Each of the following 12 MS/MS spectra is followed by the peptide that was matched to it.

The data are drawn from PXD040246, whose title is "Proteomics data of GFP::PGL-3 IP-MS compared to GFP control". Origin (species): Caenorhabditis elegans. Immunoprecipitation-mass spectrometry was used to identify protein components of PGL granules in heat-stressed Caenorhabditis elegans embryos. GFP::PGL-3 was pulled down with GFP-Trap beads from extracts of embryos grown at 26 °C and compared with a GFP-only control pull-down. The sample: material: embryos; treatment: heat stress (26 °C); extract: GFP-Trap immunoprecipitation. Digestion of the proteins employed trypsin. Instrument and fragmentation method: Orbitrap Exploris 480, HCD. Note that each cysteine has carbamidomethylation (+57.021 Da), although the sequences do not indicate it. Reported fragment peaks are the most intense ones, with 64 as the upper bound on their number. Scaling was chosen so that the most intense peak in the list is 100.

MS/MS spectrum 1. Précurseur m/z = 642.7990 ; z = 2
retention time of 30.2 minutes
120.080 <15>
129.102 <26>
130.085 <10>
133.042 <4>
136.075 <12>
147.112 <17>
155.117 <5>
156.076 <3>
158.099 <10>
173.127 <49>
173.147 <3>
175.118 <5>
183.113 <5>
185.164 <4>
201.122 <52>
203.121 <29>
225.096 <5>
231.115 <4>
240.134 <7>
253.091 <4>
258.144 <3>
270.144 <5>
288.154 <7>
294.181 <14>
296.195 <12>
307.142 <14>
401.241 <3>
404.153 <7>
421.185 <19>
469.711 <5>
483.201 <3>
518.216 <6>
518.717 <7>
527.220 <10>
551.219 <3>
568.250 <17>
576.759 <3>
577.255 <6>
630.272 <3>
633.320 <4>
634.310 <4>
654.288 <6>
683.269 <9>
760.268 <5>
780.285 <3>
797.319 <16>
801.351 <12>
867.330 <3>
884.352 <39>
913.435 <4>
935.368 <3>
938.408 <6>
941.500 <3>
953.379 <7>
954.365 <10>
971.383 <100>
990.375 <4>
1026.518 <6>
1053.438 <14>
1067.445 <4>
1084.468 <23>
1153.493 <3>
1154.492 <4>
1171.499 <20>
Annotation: y1 +K 147.112 | y2 +C 307.142 | y3 +N 421.185 | y4 +F 568.250 | y6 +ND 797.319 | y7 +S 884.352 | y8 +S 971.383 | y9 +I 1084.468 | y10 +S 1171.499 | b2 +LS 201.122 | b4 +IS 401.241 | y1-H2O 129.102 | y1-NH3 130.085 | y3-NH3 404.153 | y4-NH3 551.219 | y7-NH3 867.330 | y8-H2O 953.379 | y8-NH3 954.365 | y9-NH3 1067.445 | y10-H2O 1153.493 | b2-H2O 183.113 | b3-H2O 296.195 | a2 173.127 | internal SIS-H2O 270.144 | internal SIS 288.154 | imm(F) 120.080 | imm(C(cam)) 133.042 | y10-H2O 13C 1154.492
Interpretation: LSISSNDFNCK - confident
Protein match: NOmpA Homolog (Drosophila nompA: no mechanoreceptor potential A) (noah-1, Q8T3B7) | Protein positions: 234-244 | Measured neutral mass: 1283.583 Da | Order not fixed by the main ion series: N6-D7

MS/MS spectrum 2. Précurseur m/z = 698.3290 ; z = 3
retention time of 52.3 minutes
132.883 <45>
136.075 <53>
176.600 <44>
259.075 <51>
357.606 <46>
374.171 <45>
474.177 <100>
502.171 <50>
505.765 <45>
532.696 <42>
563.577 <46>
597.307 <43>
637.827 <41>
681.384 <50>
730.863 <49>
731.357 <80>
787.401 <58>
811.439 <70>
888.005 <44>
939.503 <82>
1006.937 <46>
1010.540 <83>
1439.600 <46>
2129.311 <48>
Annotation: y5 597.307 | y7 +TI 811.439 | y8 +Q 939.503 | y9 +A 1010.540 | y9++ 505.765 | y11++ +TY 637.827 | y13++ +AD 730.863 | y14++ +I 787.401 | b2-H2O 259.075 | b4-H2O 502.171 | imm(Y) 136.075
Interpretation: EM[Oxidation]GWIADTYAQTIGHLDR - fairly confident
Protein match: Glutamate dehydrogenase (gdh-1, Q23621) | Protein positions: 210-227 | Measured neutral mass: 2091.965 Da | Order not fixed by the main ion series: E1-W4, A6-D7, T8-Y9, T12-I13, G14-R18

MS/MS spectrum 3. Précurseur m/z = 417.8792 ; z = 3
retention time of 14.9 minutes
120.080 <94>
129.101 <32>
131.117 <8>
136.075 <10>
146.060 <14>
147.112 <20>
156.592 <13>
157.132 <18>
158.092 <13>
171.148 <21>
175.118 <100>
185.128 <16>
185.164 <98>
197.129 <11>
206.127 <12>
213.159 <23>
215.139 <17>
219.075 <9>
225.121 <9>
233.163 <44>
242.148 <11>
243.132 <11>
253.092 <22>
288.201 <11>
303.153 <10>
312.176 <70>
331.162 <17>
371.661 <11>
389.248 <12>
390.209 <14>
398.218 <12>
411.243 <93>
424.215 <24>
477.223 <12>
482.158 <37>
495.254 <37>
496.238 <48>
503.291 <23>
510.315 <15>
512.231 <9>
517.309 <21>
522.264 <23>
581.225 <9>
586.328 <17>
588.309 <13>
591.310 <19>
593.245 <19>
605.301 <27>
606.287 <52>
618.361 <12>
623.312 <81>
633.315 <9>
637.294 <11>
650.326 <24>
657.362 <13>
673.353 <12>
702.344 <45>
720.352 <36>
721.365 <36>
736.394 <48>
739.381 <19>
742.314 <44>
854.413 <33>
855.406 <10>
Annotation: y1 +R 175.118 | y2 +H 312.176 | y2++ 156.592 | y3 +V 411.243 | y3++ 206.127 | y4 +V 510.315 | y6 +ND 739.381 | y7 +D 854.413 | y8++ +H 496.238 | y8+++ 331.162 | b3 +FIH 398.218 | b6 +DND 742.314 | b6++ 371.661 | y1-NH3 158.092 | y6-H2O 721.365 | a2 233.163 | imm(F) 120.080
Interpretation: FIHDNDVVHR - confident
Protein match: Serine/threonine-protein kinase chk-1 (chk-1, Q9N3Z3) | Protein positions: 140-149 | Measured neutral mass: 1250.616 Da | Order not fixed by the main ion series: F1-I2, N5-D6

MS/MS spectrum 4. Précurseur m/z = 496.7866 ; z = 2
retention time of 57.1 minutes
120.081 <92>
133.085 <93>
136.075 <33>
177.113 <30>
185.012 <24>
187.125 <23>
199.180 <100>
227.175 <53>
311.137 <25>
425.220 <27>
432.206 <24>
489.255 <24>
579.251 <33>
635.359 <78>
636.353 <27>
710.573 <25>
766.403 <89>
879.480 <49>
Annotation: y3 +MFK 425.220 | y5 +PI 635.359 | y6 +M 766.403 | y7 +L 879.480 | b2 +LL 227.175 | a2 199.180 | internal PIMF 489.255 | imm(F) 120.081
Interpretation: LLMPIMFK - confident
Protein match: E3 ubiquitin-protein ligase listerin (Y54E10A.11, Q65XX2) | Protein positions: 1111-1118 | Measured neutral mass: 991.559 Da | Order not fixed by the main ion series: P4-I5, M6-K8

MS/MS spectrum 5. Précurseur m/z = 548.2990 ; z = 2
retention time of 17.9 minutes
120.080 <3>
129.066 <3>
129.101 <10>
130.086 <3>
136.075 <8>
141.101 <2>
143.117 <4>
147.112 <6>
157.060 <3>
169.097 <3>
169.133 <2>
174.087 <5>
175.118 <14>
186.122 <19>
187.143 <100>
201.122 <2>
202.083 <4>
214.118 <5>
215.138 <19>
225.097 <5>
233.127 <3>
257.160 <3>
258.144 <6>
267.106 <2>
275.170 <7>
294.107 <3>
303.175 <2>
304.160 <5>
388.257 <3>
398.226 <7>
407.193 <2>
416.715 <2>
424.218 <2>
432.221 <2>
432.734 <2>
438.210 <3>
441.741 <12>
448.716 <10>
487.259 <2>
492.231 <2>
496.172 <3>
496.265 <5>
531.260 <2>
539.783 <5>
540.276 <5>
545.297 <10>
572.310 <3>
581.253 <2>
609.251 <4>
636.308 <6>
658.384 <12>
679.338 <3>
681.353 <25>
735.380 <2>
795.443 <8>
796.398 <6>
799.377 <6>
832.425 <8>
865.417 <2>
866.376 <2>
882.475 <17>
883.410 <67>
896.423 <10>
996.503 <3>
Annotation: y1 +R 175.118 | y2 +E 304.160 | y3 +Q 432.221 | y4 +I 545.297 | y5 +L 658.384 | y6 +H 795.443 | y6++ 398.226 | y7 +S 882.475 | y7++ 441.741 | b2 +NV 214.118 | b4 +SH 438.210 | y7-H2O++ 432.734 | a2 186.122 | parent-NH3++ 539.783
Interpretation: NVSHLIQER - confident
Protein match: Vacuolar protein sorting-associated protein 39 homolog (vps-39, Q1ZXS5) | Protein positions: 327-335 | Measured neutral mass: 1094.583 Da | Order not fixed by the main ion series: N1-V2

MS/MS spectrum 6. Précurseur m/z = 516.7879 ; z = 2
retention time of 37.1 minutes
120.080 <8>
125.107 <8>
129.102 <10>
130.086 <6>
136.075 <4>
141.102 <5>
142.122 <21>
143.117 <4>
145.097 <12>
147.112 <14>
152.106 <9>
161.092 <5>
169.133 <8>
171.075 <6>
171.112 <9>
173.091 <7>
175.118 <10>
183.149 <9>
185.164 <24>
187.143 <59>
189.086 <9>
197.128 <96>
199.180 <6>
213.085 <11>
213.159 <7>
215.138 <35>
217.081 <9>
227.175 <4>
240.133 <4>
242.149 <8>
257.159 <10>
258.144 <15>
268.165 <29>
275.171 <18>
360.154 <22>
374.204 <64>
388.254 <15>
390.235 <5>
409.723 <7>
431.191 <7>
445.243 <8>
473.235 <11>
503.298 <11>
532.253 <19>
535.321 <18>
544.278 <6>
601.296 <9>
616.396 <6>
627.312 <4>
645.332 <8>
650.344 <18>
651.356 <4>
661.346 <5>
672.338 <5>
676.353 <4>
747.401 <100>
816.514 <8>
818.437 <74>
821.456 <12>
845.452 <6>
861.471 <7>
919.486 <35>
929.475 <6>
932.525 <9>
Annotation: y1 +K 147.112 | y2 +Q 275.171 | y3 +I 388.254 | y4 +F 535.321 | y4++ 268.165 | y5 +D 650.344 | y6 +P 747.401 | y6++ 374.204 | y7 +A 818.437 | y7++ 409.723 | y8 +T 919.486 | b2 +LT 215.138 | y1-H2O 129.102 | y1-NH3 130.086 | y2-H2O 257.159 | y2-NH3 258.144 | b2-H2O 197.128 | b6-H2O 627.312 | a2 187.143 | internal TA-CO 145.097 | internal TA 173.091 | internal PD 213.085 | internal IQ 242.149 | internal PDF 360.154 | internal APDF 431.191 | internal PDFI 473.235 | internal PDFIQ 601.296 | imm(F) 120.080
Interpretation: LTAPDFIQK - confident
Protein match: CCR4-NOT transcription complex subunit 11 (ntl-11, Q9NA34) | Protein positions: 170-178 | Measured neutral mass: 1031.561 Da | Order not fixed by the main ion series: none

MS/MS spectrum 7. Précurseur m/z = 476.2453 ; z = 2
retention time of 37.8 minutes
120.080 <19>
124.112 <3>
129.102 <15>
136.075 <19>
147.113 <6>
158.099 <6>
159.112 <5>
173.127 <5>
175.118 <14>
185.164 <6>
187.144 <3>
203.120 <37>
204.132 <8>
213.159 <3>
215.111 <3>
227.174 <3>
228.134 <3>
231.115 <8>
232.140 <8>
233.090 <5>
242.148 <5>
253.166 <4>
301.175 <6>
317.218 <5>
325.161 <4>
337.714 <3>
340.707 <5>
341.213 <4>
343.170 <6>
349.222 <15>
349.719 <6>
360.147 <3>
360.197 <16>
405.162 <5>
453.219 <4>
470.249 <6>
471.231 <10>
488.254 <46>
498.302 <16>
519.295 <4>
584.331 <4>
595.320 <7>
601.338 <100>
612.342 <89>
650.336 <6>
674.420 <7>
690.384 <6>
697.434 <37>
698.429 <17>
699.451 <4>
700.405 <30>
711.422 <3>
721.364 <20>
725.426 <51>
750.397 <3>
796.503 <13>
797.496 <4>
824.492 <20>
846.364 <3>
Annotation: y1 +K 147.113 | y2 +G 204.132 | y3 +I 317.218 | y5 +MA 519.295 | y6 +M 650.336 | b2 +MV 231.115 | y1-H2O 129.102 | a2 203.120
Interpretation: MVAMMAIGK - fairly confident
Protein match: Skp1-related protein (skr-10, G5EG39) | Protein positions: 137-145 | Measured neutral mass: 950.476 Da | Order not fixed by the main ion series: M1-V2, M5-A6

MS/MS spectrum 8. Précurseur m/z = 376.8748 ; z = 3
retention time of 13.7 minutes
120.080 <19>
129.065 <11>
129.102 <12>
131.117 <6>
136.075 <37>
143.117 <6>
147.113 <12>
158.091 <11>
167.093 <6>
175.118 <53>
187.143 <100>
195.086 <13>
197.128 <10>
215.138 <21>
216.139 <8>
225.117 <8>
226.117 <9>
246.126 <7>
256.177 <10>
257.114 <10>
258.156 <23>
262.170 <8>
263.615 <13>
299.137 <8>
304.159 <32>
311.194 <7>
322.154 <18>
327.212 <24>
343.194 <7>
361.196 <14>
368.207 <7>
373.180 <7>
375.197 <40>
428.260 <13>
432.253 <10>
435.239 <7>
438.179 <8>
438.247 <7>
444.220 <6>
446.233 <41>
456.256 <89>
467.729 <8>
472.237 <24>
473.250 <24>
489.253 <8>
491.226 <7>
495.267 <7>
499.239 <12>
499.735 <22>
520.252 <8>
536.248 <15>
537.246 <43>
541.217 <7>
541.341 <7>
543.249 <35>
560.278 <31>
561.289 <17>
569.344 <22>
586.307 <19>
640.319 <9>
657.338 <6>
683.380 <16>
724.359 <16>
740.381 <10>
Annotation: y1 +R 175.118 | y2 +E 304.159 | y3 +A 375.197 | y4 +A 446.233 | y5 +N 560.278 | b2 +RV 256.177 | b3 +A 327.212 | b4 +E 456.256 | b5 +L 569.344 | b6 +N 683.380 | y1-NH3 158.091 | y5-NH3 543.249 | b2-NH3++ 120.080 | b4-H2O 438.247 | a4 428.260 | a5 541.341
Interpretation: RVAELNAAER - confident
Protein match: Helicase ATP-binding domain-containing protein (drh-3, Q93413) | Protein positions: 920-929 | Measured neutral mass: 1127.603 Da | Order not fixed by the main ion series: R1-V2

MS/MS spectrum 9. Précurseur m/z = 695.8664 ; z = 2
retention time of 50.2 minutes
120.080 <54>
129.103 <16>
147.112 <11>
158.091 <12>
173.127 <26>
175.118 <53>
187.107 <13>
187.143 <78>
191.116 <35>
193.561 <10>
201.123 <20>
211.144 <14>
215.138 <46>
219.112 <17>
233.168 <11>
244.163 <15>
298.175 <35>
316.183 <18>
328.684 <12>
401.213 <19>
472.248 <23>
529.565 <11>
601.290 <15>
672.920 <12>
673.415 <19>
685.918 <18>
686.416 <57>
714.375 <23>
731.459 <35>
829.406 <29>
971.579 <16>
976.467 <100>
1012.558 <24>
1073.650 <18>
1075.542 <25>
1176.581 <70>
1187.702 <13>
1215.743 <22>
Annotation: y1 +R 175.118 | y3 +PE 401.213 | y4 +A 472.248 | y5 +E 601.290 | y6 +L 714.375 | y7 +D 829.406 | y8 +F 976.467 | y9 +V 1075.542 | y10 +T 1176.581 | b2 +TL 215.138 | b3 +T 316.183 | y1-NH3 158.091 | b3-H2O 298.175 | a2 187.143 | internal TV-CO 173.127 | internal TV 201.123 | imm(F) 120.080
Interpretation: TLTVFDLEAPER - confident
Protein match: Bromodomain adjacent to zinc finger domain protein 1A (athp-2, Q9N5L9) | Protein positions: 638-649 | Measured neutral mass: 1389.718 Da | Order not fixed by the main ion series: T1-L2, P10-E11

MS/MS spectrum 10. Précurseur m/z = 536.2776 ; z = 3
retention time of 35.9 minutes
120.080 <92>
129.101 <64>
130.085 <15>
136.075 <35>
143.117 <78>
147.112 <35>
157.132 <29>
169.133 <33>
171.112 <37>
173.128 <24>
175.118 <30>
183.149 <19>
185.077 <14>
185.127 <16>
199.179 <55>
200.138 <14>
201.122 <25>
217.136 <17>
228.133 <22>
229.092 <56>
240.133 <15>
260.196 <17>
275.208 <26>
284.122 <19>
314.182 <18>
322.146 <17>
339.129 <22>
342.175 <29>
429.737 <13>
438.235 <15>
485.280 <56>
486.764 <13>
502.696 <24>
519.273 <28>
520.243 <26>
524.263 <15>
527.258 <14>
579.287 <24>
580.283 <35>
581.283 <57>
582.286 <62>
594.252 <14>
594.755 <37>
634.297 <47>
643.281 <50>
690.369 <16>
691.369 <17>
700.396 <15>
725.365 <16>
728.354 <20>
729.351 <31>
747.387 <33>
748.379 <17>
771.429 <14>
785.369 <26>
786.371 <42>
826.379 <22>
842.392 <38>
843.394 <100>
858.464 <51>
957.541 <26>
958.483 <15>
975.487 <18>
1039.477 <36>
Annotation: y1 +K 147.112 | y5 643.281 | y5++ 322.146 | y9 1039.477 | y9++ 520.243 | y1-H2O 129.101 | y1-NH3 130.085 | y5-CH4SO 579.287 | y9-CH4SO 975.487 | b4-NH3 438.235 | a2 199.179
Interpretation: LLNNLPADIPDHM[Oxidation]K - fairly confident
Protein match: SWI/SNF chromatin remodeling complex core catalytic subunit swsn-4 (swsn-4, G5EF53) | Protein positions: 196-209 | Measured neutral mass: 1605.811 Da | Order not fixed by the main ion series: L1-L5, P6-I9, P10-M13

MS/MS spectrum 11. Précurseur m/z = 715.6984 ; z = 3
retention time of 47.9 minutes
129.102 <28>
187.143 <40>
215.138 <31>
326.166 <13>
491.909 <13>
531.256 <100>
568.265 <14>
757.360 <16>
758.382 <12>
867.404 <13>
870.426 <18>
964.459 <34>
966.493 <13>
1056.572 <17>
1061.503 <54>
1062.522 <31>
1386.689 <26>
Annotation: y4 568.265 | y7 +IAD 867.404 | y8 +P 964.459 | y9 +P 1061.503 | y9++ 531.256 | y12 +PEV 1386.689 | b2 +IT 215.138 | y1-H2O 129.102 | a2 187.143
Interpretation: ITIGDMKPEVPPIADYEEK - fairly confident
Protein match: Abnormal embryogenesis protein 30 (emb-30, P34441) | Protein positions: 950-968 | Measured neutral mass: 2144.073 Da | Order not fixed by the main ion series: I1-T2, I3-K7, P8-V10, I13-D15, Y16-K19

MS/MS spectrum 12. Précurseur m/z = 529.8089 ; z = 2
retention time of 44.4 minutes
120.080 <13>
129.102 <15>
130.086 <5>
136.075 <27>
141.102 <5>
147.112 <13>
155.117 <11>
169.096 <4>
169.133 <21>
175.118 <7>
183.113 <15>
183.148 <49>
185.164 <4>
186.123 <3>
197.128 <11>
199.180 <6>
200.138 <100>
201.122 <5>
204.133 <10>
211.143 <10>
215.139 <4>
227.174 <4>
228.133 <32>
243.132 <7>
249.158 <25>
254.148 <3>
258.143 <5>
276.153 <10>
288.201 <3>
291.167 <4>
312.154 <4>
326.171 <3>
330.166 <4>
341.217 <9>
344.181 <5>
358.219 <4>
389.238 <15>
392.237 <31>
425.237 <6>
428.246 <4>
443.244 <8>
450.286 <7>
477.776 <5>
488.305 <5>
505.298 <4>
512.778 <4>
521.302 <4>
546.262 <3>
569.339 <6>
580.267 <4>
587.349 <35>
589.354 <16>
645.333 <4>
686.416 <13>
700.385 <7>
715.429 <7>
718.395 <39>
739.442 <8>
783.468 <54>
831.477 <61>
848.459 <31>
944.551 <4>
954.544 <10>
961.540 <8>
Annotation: y1 +K 147.112 | y2 +E 276.153 | y3 +I 389.238 | y4 +V 488.305 | y5 +T 589.354 | y6 +E 718.395 | y7 +L 831.477 | y8 +L 944.551 | b2 +NL 228.133 | b3 +L 341.217 | y1-H2O 129.102 | y1-NH3 130.086 | y2-H2O 258.143 | y6-H2O 700.385 | a2 200.138 | internal TV-H2O 183.113 | internal LL-CO 199.180 | internal TV 201.122 | internal LE-CO 215.139 | internal LL 227.174 | internal LE 243.132 | internal ETV-H2O 312.154 | internal LET-H2O 326.171 | internal ETV 330.166 | internal LET 344.181
Interpretation: NLLETVIEK - confident
Protein match: Large ribosomal subunit protein uL3m (mrps-18C, P49404) | Protein positions: 65-73 | Measured neutral mass: 1057.603 Da | Order not fixed by the main ion series: none